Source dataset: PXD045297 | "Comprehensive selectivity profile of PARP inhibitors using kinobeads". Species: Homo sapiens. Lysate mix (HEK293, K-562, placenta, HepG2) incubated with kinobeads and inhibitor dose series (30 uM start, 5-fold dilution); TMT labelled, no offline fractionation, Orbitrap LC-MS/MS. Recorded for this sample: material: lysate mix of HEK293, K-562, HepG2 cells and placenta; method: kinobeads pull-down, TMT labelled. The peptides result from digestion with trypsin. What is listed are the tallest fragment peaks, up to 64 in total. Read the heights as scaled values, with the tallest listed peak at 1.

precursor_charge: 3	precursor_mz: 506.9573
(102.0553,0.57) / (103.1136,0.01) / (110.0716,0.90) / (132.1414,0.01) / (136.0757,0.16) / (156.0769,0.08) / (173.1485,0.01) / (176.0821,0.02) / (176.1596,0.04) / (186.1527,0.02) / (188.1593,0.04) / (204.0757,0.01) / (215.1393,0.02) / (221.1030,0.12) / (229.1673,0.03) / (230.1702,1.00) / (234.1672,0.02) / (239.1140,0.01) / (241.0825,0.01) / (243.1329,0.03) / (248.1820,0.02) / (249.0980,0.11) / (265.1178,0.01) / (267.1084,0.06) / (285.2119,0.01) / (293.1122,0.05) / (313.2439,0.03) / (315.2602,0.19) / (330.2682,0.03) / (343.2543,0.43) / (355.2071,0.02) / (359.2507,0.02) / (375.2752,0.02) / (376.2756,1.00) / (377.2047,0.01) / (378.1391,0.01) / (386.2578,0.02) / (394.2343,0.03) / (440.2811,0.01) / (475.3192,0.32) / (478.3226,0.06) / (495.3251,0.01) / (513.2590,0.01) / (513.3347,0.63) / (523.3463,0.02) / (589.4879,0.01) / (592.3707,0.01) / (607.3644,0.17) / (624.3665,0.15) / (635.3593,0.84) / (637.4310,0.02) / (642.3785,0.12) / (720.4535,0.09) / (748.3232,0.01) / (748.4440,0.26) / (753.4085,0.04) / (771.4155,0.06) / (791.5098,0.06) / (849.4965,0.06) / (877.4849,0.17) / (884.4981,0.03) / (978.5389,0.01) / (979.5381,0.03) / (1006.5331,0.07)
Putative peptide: (+229.16)-IYELEEHK(+229.16)
Certainty: secure
Chemical formula: C64[13C]8H113N13[15N]2O20; Precursor mass error: +0.3 ppm; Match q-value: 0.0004; Neutral mass: 1517.850 Da; Termini: one end was not made by the enzyme; Residues whose order the peaks leave open: Y2-E3
Peak annotations:
ion	m/z
immonium E	102.0553
immonium H	110.0716
immonium Y	136.0757
internal EL-CO	215.1393
tag ion	230.1702
internal EH-CO	239.1140
internal EL	243.1329
internal EH-H2O	249.0980
internal YE-CO	265.1178
internal EH	267.1084
internal YE	293.1122
a1	315.2602
b1	343.2543
y1-NH3	359.2507
y1	376.2756
y4-H2O++	377.2047
a2	478.3226
y2-H2O	495.3251
y2	513.3347
a3	607.3644
y3-H2O	624.3665
b3	635.3593
y3	642.3785
a4	720.4535
b4	748.4440
y4-H2O	753.4085
y4	771.4155
a5	849.4965
b5	877.4849
y5	884.4981
a6	978.5389
b6	1006.5331